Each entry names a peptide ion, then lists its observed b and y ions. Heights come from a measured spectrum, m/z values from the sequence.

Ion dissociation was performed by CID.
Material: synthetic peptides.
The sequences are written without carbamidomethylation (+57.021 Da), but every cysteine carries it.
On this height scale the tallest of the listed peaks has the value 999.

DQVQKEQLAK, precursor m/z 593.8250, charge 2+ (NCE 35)
218.150 | 90 y2
244.093 | 480 b2
331.234 | 70 y3
343.161 | 160 b3
422.748 | 30 y7^2
459.293 | 190 y4
471.220 | 70 b4
472.282 | 430 y8^2
485.254 | 30 b8^2
520.772 | 30 b9^2
536.311 | 999 y9^2
588.335 | 170 y5
599.315 | 20 b5
716.430 | 440 y6
728.357 | 130 b6
844.489 | 529 y7
856.416 | 100 b7
943.557 | 400 y8
969.500 | 150 b8
1040.537 | 210 b9

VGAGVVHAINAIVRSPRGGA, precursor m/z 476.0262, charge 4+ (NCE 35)
157.097 | 20 b2
384.224 | 20 b5
400.230 | 40 y8^2
402.740 | 10 b9^2
427.918 | 10 y13^3
453.274 | 10 b14^3
456.772 | 50 y9^2
457.252 | 80 y5
459.761 | 60 b10^2
492.291 | 20 y10^2
506.627 | 110 y15^3
539.650 | 50 y16^3
544.284 | 10 y6
549.312 | 50 y11^2
551.822 | 30 b12^2
558.657 | 290 y17^3
566.669 | 20 b17^3
582.336 | 619 y18^3
601.356 | 999 b13^2
605.854 | 30 y12^2
641.373 | 50 y13^2
709.902 | 20 y14^2
759.437 | 10 y15^2

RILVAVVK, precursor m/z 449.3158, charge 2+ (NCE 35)
147.113 | 180 y1
246.181 | 230 y2
277.195 | 20 b5^2
326.729 | 30 b6^2
345.250 | 40 y3
371.265 | 10 y7^2
383.277 | 20 b3
416.287 | 50 y4
482.345 | 60 b4
515.355 | 20 y5
553.382 | 310 b5
628.439 | 30 y6
652.450 | 999 b6
741.523 | 40 y7
751.519 | 809 b7

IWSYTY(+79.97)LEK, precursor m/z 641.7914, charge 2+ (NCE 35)
276.155 | 30 y2
300.171 | 250 b2
387.203 | 50 b3
389.239 | 50 y3
448.694 | 10 y6^2
550.266 | 30 b4
585.249 | 250 y8^2
632.269 | 300 y4
733.317 | 90 y5
894.343 | 30 b6
896.380 | 140 y6
983.412 | 999 y7
1007.427 | 30 b7
1136.470 | 50 b8
1169.491 | 30 y8

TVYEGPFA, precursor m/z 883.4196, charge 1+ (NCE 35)
334.176 | 230 y3
364.187 | 20 b3
391.198 | 300 y4
493.229 | 40 b4
520.240 | 340 y5
550.251 | 110 b5
647.304 | 40 b6
683.304 | 999 y6
794.372 | 280 b7

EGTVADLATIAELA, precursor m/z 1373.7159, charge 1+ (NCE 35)
686.336 | 50 b7
757.373 | 100 b8
858.420 | 100 b9
971.504 | 333 b10
1042.542 | 216 b11
1171.584 | 699 b12
1284.668 | 999 b13

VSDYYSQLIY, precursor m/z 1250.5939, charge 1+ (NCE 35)
623.340 | 10 y5
628.261 | 20 b5
843.352 | 80 b7
956.436 | 430 b8
1069.520 | 999 b9

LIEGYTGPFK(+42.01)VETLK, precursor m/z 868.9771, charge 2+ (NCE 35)
356.218 | 30 b3
361.245 | 50 y3
413.239 | 20 b4
490.287 | 160 y4
502.295 | 20 y8^2
530.805 | 40 y9^2
576.303 | 100 b5
581.329 | 40 y10^2
589.356 | 210 y5
662.861 | 40 y11^2
677.350 | 150 b6
691.372 | 40 y12^2
734.372 | 100 b7
739.382 | 20 b13^2
755.893 | 440 y13^2
759.461 | 60 y6
812.435 | 40 y14^2
906.529 | 20 y7
978.493 | 20 b9
1003.582 | 529 y8
1060.604 | 999 y9
1148.599 | 100 b10
1161.651 | 869 y10
1247.667 | 120 b11
1324.715 | 110 y11
1376.710 | 60 b12
1381.736 | 230 y12
1477.757 | 20 b13
1510.779 | 110 y13
1590.841 | 50 b14